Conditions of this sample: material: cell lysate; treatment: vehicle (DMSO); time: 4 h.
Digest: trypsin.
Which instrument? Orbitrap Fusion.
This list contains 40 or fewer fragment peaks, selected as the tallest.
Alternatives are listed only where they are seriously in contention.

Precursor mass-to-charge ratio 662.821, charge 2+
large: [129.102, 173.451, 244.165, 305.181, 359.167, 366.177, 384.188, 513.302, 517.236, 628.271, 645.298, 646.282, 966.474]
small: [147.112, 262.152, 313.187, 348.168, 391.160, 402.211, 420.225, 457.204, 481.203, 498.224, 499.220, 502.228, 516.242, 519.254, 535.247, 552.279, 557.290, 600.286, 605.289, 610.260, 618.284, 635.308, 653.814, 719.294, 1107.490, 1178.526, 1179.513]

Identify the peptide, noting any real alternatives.
1. RSDSASDTSISAK (confidence 99%)

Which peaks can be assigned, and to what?
129.102 = y_1-18; 147.112 = y_1; 305.181 = y_3; 359.167 = b_3; 499.220 = b_5-18; 517.236 = b_5; 653.814 = p-18^2; 719.294 = b_7; 966.474 = y_10; 1107.490 = b_11; 1178.526 = b_12